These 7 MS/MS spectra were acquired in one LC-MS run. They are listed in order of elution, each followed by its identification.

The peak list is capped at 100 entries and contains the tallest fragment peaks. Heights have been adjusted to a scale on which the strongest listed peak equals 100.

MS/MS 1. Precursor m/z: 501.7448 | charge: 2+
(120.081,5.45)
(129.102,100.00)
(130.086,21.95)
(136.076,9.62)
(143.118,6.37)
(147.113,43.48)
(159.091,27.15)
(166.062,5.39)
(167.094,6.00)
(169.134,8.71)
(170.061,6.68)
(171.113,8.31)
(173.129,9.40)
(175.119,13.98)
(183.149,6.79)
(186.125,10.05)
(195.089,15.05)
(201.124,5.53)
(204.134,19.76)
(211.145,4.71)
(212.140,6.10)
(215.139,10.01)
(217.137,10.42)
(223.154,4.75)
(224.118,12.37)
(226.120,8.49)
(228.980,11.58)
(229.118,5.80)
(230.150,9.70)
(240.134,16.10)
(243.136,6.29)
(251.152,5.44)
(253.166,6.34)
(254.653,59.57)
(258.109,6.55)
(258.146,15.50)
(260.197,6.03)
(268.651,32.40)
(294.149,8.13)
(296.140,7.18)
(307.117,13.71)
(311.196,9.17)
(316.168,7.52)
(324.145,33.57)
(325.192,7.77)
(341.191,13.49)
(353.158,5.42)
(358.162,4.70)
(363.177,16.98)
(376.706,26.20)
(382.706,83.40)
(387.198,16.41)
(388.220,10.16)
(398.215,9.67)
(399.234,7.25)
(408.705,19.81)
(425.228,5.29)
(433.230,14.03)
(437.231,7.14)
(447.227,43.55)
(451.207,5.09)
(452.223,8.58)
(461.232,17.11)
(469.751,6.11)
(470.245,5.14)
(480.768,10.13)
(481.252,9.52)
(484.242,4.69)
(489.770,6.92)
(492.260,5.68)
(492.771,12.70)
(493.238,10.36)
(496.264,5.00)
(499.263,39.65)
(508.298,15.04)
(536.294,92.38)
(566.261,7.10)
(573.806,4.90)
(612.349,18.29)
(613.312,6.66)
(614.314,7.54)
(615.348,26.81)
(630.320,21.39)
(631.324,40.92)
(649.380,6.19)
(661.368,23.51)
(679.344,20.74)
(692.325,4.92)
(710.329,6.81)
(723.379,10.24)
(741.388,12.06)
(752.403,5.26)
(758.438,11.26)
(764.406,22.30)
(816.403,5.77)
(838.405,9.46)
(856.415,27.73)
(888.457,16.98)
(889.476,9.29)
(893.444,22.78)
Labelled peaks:
- 147.113: y(1) +K
- 294.149: y(2) +M(+15.99)
- 452.223: y(4) +SA
- 566.261: y(5) +N
- 679.344: y(6) +L
- 816.403: y(7) +H
- 408.705: y(7)(2+)
- 324.145: b(2) +WH
- 437.231: b(3) +L
- 129.102: y(1)-H2O
- 130.086: y(1)-NH3
- 230.150: y(2)-CH4SO
- 388.220: y(4)-CH4SO
- 615.348: y(6)-CH4SO
- 752.403: y(7)-CH4SO
- 376.706: y(7)-CH4SO(2+)
- 493.238: precursor-NH3(2+)
- 159.091: W immonium
Putative IDs:
1. WHLNSAM(+15.99)K, probability 90%
Theoretical neutral mass: 1001.4753 Da; Matched intensity: 25%

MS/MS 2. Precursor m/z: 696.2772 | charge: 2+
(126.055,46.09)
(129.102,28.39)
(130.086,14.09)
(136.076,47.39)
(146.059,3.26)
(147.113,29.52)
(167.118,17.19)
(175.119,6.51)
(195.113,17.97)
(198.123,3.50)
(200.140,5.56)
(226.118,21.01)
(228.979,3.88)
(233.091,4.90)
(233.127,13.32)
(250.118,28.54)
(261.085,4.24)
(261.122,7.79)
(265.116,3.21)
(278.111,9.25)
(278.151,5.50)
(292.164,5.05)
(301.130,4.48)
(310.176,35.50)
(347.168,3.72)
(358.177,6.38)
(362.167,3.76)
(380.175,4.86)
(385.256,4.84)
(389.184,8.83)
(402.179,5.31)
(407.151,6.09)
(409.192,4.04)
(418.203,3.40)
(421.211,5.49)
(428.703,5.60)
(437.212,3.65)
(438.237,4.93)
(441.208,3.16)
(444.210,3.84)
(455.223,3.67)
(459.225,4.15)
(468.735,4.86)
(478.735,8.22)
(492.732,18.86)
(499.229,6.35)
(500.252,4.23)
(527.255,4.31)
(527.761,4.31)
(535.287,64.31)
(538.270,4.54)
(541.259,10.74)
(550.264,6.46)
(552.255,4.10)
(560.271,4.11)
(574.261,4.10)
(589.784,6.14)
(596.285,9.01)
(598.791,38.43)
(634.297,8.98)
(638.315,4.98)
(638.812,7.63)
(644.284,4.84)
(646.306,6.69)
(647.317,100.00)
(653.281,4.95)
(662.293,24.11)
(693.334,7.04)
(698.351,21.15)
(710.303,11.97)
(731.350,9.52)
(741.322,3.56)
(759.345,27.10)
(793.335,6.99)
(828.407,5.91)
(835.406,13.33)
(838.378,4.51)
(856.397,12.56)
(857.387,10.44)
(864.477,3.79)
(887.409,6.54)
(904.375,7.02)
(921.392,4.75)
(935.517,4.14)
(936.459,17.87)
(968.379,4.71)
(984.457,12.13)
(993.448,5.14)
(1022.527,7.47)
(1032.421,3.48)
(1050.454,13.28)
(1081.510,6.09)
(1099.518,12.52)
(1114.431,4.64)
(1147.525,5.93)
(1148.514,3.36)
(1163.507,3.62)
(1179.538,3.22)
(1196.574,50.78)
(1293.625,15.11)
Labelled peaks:
- 147.113: y(1) +K
- 278.151: y(2) +M
- 409.192: y(3) +M
- 653.281: y(5) +PM(+15.99)
- 710.303: y(6) +G
- 1114.431: y(9) +EQM(+15.99)
- 278.111: b(2) +NY
- 407.151: b(3) +E
- 129.102: y(1)-H2O
- 130.086: y(1)-NH3
- 261.122: y(2)-NH3
- 793.335: y(7)-CH4SO
- 921.392: y(8)-CH4SO
- 968.379: y(8)-NH3
- 261.085: b(2)-NH3
- 250.118: a(2)
- 136.076: Y immonium
Putative IDs:
1. NYEQM(+15.99)GPM(+15.99)MMK, probability 95%
Theoretical neutral mass: 1390.5390 Da; Matched intensity: 19%

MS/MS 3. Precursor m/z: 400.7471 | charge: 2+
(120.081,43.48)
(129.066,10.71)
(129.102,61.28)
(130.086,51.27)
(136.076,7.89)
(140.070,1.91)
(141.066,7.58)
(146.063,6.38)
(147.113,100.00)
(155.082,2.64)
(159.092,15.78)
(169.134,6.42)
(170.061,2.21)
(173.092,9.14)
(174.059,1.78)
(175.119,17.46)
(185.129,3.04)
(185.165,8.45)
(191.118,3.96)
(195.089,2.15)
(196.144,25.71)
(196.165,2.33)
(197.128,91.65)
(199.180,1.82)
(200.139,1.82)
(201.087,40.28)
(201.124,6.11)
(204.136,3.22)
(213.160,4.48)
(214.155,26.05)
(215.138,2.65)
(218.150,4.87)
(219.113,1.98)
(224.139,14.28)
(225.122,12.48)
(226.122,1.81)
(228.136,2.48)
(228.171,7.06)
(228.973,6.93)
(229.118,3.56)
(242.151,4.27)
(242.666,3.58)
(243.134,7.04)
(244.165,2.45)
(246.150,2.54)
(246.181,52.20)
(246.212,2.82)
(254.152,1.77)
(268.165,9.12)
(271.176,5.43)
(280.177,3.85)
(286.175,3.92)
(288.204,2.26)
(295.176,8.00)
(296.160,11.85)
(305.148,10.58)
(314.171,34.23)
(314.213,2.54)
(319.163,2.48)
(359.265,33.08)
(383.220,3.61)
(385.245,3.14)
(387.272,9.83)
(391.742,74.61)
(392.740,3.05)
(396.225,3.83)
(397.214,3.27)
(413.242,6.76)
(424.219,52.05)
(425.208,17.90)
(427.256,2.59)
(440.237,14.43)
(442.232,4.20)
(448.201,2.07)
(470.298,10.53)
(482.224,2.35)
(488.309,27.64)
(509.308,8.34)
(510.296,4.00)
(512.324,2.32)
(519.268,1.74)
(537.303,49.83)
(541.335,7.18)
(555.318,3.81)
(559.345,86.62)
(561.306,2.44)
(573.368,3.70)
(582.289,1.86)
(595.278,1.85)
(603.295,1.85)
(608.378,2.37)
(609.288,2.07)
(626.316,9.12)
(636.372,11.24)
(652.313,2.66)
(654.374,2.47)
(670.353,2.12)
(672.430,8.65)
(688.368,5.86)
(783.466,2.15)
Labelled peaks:
- 147.113: y(1) +K
- 246.181: y(2) +V
- 359.265: y(3) +I
- 488.309: y(4) +E
- 559.345: y(5) +A
- 280.177: y(5)(2+)
- 672.430: y(6) +L
- 242.151: b(2) +QL
- 442.232: b(4) +AE
- 555.318: b(5) +I
- 129.102: y(1)-H2O
- 130.086: y(1)-NH3
- 228.171: y(2)-H2O
- 470.298: y(4)-H2O
- 541.335: y(5)-H2O
- 224.139: b(2)-H2O
- 225.122: b(2)-NH3
- 295.176: b(3)-H2O
- 296.160: b(3)-NH3
- 424.219: b(4)-H2O
- 425.208: b(4)-NH3
- 537.303: b(5)-H2O
- 636.372: b(6)-H2O
- 214.155: a(2)
- 391.742: precursor-H2O(2+)
- 173.092: internal AE-CO
- 185.129: internal LA
- 185.165: internal IV-CO
- 201.087: internal AE
- 213.160: internal IV
- 215.138: internal EI-CO
- 243.134: internal EI
- 314.171: internal LAE
- 413.242: internal AEIV
- 427.256: internal LAEI
Putative IDs:
1. QLAEIVK, probability 99%
Theoretical neutral mass: 799.4804 Da; Matched intensity: 66%

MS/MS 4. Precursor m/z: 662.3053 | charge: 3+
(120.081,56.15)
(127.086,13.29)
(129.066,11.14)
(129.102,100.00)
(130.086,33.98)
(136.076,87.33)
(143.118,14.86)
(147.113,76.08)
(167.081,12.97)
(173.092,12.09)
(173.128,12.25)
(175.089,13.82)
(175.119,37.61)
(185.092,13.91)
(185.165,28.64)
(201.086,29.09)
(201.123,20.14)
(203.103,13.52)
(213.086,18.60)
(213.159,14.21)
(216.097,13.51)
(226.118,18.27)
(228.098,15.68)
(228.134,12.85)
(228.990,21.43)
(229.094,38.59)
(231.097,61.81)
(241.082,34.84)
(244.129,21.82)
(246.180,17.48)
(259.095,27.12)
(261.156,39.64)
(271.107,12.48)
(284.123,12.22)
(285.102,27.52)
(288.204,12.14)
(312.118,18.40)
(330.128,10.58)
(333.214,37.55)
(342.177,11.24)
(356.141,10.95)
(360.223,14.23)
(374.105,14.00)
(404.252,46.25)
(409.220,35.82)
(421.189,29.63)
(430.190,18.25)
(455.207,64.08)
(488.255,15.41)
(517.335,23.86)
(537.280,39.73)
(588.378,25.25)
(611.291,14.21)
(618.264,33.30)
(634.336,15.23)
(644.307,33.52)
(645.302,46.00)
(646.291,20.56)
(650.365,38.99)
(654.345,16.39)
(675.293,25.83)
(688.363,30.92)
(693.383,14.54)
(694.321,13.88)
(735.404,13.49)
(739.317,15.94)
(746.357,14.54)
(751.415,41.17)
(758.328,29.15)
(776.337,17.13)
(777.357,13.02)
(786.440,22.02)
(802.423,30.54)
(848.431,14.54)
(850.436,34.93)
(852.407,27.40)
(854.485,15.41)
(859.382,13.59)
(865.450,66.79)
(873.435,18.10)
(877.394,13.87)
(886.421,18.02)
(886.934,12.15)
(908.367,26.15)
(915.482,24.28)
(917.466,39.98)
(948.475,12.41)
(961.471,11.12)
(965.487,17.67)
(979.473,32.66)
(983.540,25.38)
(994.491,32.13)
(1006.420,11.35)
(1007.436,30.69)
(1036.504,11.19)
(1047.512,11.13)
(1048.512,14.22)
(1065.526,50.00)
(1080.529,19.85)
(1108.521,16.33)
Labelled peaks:
- 147.113: y(1) +K
- 246.180: y(2) +V
- 333.214: y(3) +S
- 404.252: y(4) +A
- 517.335: y(5) +L
- 588.378: y(6) +A
- 735.404: y(7) +M(+15.99)
- 850.436: y(8) +D
- 979.473: y(9) +E
- 1108.521: y(10) +E
- 285.102: b(2) +HM(+15.99)
- 356.141: b(3) +A
- 455.207: b(4) +V
- 618.264: b(5) +Y
- 675.293: b(6) +G
- 776.337: b(7) +T
- 877.394: b(8) +T
- 1006.420: b(9) +E
- 129.102: y(1)-H2O
- 130.086: y(1)-NH3
- 786.440: y(8)-CH4SO
- 915.482: y(9)-CH4SO
- 961.471: y(9)-H2O
- 611.291: b(6)-CH4SO
- 758.328: b(7)-H2O
- 859.382: b(8)-H2O
- 430.190: b(8)-H2O(2+)
- 136.076: Y immonium
Putative IDs:
1. HM(+15.99)AVYGTTEEDM(+15.99)ALASVK, probability 99%
Theoretical neutral mass: 1983.8918 Da; Matched intensity: 35%

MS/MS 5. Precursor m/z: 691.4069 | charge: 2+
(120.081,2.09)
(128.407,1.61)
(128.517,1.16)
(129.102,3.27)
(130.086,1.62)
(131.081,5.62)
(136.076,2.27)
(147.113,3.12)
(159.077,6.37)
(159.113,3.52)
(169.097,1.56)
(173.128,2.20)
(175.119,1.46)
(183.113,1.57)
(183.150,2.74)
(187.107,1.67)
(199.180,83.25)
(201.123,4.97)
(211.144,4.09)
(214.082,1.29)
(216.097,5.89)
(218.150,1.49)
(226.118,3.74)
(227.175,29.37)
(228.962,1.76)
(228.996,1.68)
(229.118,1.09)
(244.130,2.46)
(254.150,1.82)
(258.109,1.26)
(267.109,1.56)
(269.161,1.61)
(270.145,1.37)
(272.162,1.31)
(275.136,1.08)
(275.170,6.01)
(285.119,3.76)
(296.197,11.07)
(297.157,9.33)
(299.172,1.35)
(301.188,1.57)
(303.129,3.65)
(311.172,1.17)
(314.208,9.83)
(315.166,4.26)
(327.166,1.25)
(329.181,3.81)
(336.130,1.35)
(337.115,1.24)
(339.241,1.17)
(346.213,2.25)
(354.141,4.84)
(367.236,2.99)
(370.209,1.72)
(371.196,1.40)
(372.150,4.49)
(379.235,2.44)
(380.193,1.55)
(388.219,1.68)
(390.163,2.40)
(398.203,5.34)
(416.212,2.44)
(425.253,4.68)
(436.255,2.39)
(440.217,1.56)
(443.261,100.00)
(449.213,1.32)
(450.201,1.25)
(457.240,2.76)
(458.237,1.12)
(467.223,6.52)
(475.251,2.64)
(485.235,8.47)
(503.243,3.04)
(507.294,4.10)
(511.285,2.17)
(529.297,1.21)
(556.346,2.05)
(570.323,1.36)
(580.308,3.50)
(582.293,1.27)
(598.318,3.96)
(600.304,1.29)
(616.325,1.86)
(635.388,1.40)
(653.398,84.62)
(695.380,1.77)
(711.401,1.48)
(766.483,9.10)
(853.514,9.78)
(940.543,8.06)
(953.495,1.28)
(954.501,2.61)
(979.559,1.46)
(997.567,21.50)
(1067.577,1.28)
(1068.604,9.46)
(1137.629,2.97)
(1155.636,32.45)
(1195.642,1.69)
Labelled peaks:
- 147.113: y(1) +K
- 218.150: y(2) +A
- 275.170: y(3) +G
- 346.213: y(4) +A
- 443.261: y(5) +P
- 556.346: y(6) +I
- 653.398: y(7) +P
- 766.483: y(8) +I
- 853.514: y(9) +S
- 940.543: y(10) +S
- 997.567: y(11) +G
- 1068.604: y(12) +A
- 1155.636: y(13) +S
- 227.175: b(2) +LI
- 314.208: b(3) +S
- 529.297: b(6) +AGS
- 616.325: b(7) +S
- 129.102: y(1)-H2O
- 130.086: y(1)-NH3
- 201.123: y(2)-NH3
- 329.181: y(4)-NH3
- 979.559: y(11)-H2O
- 1137.629: y(13)-H2O
- 296.197: b(3)-H2O
- 367.236: b(4)-H2O
- 511.285: b(6)-H2O
- 598.318: b(7)-H2O
- 711.401: b(8)-H2O
- 199.180: a(2)
- 131.081: internal SA-CO
- 159.077: internal SA
- 169.097: internal PA
- 183.150: internal IP-CO
- 211.144: internal IP
- 216.097: internal SAG
- 226.118: internal PAG
- 254.150: internal ISA-H2O
- 272.162: internal ISA
- 297.157: internal PAGA
- 303.129: internal SAGS
- 379.235: internal PIPA
- 436.255: internal PIPAG
- 507.294: internal PIPAGA
Putative IDs:
1. LISAGSSIPIPAGAK, probability 99%
Theoretical neutral mass: 1380.7977 Da; Matched intensity: 80%

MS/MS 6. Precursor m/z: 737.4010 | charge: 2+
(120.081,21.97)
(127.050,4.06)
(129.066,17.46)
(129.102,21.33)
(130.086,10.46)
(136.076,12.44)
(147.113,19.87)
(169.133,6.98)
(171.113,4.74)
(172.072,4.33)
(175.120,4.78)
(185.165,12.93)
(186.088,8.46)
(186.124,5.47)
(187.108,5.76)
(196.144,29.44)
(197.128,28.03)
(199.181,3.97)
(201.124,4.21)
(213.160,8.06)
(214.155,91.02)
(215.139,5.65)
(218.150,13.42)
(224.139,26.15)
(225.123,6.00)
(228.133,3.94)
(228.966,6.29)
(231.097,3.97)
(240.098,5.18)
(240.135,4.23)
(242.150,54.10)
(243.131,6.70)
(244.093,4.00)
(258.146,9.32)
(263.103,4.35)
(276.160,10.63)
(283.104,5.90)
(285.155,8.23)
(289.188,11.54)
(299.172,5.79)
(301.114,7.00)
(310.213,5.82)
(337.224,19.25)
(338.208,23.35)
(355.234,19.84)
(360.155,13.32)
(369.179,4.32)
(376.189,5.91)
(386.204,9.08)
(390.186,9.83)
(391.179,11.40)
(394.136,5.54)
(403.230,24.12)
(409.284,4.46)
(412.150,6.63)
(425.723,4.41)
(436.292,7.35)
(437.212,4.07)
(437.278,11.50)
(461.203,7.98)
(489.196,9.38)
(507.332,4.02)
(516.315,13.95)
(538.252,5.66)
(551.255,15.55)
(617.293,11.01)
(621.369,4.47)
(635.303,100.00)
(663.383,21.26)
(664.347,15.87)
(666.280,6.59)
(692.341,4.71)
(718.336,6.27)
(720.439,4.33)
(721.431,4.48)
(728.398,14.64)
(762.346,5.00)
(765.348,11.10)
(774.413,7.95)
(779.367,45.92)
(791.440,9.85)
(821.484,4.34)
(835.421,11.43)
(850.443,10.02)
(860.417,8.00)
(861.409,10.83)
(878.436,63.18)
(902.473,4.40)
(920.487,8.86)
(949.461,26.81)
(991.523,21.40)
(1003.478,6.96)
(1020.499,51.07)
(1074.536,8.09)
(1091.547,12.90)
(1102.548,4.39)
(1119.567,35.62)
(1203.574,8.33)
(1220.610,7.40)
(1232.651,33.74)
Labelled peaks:
- 147.113: y(1) +K
- 391.179: y(3) +DE
- 538.252: y(4) +F
- 635.303: y(5) +P
- 835.421: y(7) +VT
- 949.461: y(8) +N
- 1020.499: y(9) +A
- 1119.567: y(10) +V
- 1232.651: y(11) +I
- 242.150: b(2) +QI
- 355.234: b(3) +I
- 129.102: y(1)-H2O
- 130.086: y(1)-NH3
- 258.146: y(2)-H2O
- 617.293: y(5)-H2O
- 718.336: y(6)-H2O
- 1003.478: y(9)-NH3
- 1102.548: y(10)-NH3
- 224.139: b(2)-H2O
- 225.123: b(2)-NH3
- 337.224: b(3)-H2O
- 338.208: b(3)-NH3
- 436.292: b(4)-H2O
- 437.278: b(4)-NH3
- 507.332: b(5)-H2O
- 621.369: b(6)-H2O
- 720.439: b(7)-H2O
- 721.431: b(7)-NH3
- 821.484: b(8)-H2O
- 214.155: a(2)
- 728.398: precursor-H2O(2+)
- 185.165: internal IV-CO
- 186.088: internal AN
- 201.124: internal VT
- 213.160: internal IV
- 263.103: internal FD
- 285.155: internal VAN
- 360.155: internal PFD
- 386.204: internal ANVT
- 461.203: internal TPFD
- 489.196: internal PFDE
- 120.081: F immonium
Putative IDs:
1. QIIVANVTPFDEK, probability 99%
Theoretical neutral mass: 1472.7875 Da; Matched intensity: 55%
Apparently also in the isolation window: LGEHNIDVLEGNEQFINAAK (3+, m/z 737.71): b(2) 171.113, y(2) 218.150, y(3) 289.188, y(4) 403.230, b(4) 437.212, y(5) 516.315, b(5) 551.255, y(6) 663.383, b(7) 779.367, y(7) 791.440, b(8) 878.436, y(8) 920.487, b(9) 991.523, y(10) 1091.547

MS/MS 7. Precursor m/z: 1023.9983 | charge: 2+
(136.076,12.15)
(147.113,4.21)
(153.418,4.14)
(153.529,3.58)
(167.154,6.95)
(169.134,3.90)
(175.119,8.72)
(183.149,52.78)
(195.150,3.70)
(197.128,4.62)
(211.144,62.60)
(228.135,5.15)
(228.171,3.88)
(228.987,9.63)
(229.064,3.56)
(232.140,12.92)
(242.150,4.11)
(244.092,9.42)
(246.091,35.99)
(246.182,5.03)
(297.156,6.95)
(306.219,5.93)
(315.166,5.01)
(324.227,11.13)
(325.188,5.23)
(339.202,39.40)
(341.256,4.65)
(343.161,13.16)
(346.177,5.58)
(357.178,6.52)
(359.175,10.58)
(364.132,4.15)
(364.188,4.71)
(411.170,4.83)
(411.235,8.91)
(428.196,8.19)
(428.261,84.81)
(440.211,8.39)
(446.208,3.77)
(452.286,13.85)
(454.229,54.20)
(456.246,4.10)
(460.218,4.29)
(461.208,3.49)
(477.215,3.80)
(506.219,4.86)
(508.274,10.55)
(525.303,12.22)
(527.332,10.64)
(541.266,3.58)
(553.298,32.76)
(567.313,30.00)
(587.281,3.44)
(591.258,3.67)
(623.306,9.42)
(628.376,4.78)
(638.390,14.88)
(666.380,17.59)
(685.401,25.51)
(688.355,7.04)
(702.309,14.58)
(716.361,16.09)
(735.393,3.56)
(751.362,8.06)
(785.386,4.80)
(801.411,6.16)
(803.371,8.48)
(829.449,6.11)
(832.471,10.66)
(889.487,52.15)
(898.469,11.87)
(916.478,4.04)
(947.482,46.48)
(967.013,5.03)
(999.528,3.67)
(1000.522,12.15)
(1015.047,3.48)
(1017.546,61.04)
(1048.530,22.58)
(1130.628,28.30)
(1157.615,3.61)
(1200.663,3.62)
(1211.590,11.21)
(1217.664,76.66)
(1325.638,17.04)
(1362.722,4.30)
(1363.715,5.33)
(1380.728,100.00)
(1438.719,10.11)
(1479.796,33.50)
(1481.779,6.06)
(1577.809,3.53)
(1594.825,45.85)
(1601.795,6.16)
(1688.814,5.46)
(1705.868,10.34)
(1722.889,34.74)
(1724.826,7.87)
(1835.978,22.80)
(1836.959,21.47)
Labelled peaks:
- 147.113: y(1) +K
- 246.182: y(2) +V
- 508.274: y(4) +FD
- 623.306: y(5) +D
- 751.362: y(6) +Q
- 947.482: y(8) +PV
- 1048.530: y(9) +T
- 1211.590: y(10) +Y
- 1325.638: y(11) +N
- 1438.719: y(12) +L
- 1601.795: y(13) +Y
- 1688.814: y(14) +S
- 246.091: b(2) +MN
- 359.175: b(3) +L
- 446.208: b(4) +S
- 228.171: y(2)-H2O
- 229.064: b(2)-NH3
- 428.196: b(4)-H2O
- 591.258: b(5)-H2O
- 136.076: Y immonium
Putative IDs:
1. MNLSYLNYTPVQDFDVK, probability 99%
Theoretical neutral mass: 2045.9768 Da; Matched intensity: 16%

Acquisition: Conditions of this sample: organism: Metallosphaera javensis and Candidatus Micrarchaeota ARM-1; material: whole cells; treatment: co-culture with symbiont ARM-1. Protein cleavage by trypsin. Recorded with HCD fragmentation (instrument: Orbitrap Exploris 480).